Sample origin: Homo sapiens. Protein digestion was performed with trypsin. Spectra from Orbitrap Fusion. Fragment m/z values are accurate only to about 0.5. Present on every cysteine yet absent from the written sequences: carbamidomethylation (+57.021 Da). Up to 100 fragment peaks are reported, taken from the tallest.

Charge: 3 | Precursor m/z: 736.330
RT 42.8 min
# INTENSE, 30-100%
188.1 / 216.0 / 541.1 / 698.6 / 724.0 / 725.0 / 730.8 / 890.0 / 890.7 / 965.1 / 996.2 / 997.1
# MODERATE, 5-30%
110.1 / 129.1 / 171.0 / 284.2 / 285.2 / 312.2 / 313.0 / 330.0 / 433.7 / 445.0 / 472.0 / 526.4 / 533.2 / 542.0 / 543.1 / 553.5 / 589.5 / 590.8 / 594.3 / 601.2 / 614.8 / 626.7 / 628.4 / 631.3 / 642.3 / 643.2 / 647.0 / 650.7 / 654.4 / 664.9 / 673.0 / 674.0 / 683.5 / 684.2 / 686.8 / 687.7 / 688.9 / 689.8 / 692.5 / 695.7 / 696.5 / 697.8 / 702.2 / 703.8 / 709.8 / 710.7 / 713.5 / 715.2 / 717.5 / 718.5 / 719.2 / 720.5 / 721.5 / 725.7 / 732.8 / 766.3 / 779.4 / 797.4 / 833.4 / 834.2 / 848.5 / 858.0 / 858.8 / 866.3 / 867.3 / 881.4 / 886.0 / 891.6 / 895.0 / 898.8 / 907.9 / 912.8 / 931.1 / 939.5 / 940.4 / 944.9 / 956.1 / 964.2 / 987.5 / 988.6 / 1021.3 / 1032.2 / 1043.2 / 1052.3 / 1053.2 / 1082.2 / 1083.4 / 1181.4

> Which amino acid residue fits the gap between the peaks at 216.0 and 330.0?
It works out to 114.0, which fits asparagine (N) (residue mass 114.0).

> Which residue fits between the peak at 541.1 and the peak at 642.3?
A difference of 101.2 is observed; it matches threonine (T), residue mass 101.0.

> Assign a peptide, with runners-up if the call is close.
NTNVNAM[Oxidation]HQVTDSHTPCHK
Probability correct: 99%

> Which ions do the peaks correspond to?
890.0 y15^2; 541.1 y4; 724.0 y12^2; 216.0 b2; 698.6 y18^3; 996.2 y17^2; 188.1 a2; 779.4 y6; 939.5 y16^2; 642.3 y5; 866.3 y7; 797.4 y13^2; 129.1 y1-18; 284.2 y2; 542.0 y4 13C; 330.0 b3; 110.1 imm(H); 867.3 y7 13C; 1181.4 y10

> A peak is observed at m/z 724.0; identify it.
m/z 724.0 is labelled y12^2, which refers to the last 12 residues (HQVTDSHTPCHK), charge 2+.